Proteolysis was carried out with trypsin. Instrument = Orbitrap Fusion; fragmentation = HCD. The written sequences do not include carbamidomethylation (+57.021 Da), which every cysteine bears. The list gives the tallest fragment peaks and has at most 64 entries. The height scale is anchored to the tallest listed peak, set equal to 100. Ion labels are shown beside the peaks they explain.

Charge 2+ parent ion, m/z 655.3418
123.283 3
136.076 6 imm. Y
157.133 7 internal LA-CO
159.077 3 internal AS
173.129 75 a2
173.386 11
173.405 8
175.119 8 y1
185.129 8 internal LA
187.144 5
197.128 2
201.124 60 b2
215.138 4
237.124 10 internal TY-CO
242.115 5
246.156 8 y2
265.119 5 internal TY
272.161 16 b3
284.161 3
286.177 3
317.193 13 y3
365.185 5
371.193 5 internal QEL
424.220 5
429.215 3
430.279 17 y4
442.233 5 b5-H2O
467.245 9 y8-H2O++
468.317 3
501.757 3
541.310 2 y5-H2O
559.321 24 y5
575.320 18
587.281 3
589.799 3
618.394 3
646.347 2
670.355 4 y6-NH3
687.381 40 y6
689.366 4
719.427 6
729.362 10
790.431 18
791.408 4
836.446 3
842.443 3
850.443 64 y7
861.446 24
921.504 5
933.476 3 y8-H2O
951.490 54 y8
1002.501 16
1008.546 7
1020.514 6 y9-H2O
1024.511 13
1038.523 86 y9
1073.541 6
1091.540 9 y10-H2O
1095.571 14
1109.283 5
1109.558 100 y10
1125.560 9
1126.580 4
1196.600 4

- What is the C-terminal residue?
  R, arginine.

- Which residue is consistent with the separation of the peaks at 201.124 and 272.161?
  The distance between the peaks is 71.037, which fits the residue mass of alanine (A), 71.037.

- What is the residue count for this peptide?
  It contains 12 residues.

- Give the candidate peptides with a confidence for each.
  SLASTYQELAAR (confidence 99%)

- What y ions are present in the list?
  y1, y2, y3, y4, y5, y6, y7, y8, y9 and y10.

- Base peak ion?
  m/z: 1109.558 | Ion: y10 | Description: the last 10 residues (ASTYQELAAR), charge 1+

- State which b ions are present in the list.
  b2 and b3.